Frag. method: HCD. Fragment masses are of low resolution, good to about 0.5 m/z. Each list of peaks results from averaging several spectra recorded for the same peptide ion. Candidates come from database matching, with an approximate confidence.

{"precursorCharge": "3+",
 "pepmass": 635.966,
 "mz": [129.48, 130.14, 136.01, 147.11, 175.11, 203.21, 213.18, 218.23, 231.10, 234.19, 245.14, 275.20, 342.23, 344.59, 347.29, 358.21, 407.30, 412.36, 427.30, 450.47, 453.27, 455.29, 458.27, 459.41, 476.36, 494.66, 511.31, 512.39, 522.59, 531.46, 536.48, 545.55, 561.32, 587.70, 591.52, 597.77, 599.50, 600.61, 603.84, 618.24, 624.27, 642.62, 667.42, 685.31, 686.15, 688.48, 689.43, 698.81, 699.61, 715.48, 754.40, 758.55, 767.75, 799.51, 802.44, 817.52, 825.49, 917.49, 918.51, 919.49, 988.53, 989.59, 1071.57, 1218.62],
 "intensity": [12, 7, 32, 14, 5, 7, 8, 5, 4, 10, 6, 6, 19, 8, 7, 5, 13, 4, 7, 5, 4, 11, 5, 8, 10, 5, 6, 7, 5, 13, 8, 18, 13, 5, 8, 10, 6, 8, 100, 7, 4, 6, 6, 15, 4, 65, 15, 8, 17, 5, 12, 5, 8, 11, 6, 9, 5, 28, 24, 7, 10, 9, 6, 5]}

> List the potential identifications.
YSRPGPGSDATEPDEISK
Conf.: high, 99%

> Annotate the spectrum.
130.14 (y1-17) | 136.01 (imm Y) | 147.11 (y1) | 234.19 (y2) | 347.29 (y3) | 358.21 (b7(2+)) | 407.30 (b3) | 458.27 (y4-18) | 459.41 (b9(2+)) | 476.36 (y4) | 536.48 (b11-18(2+)) | 545.55 (b11(2+)) | 561.32 (b5) | 591.52 (y5) | 688.48 (y6) | 689.43 (y6 13C) | 715.48 (b7) | 799.51 (y7-18) | 802.44 (b8) | 817.52 (y7) | 917.49 (b9) | 918.51 (y8) | 919.49 (y8 13C) | 988.53 (b10) | 1071.57 (b11-18) | 1218.62 (b12)

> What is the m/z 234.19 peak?
The peak at m/z 234.19 comes from y2, that is, the last 2 residues (SK), charge 1+.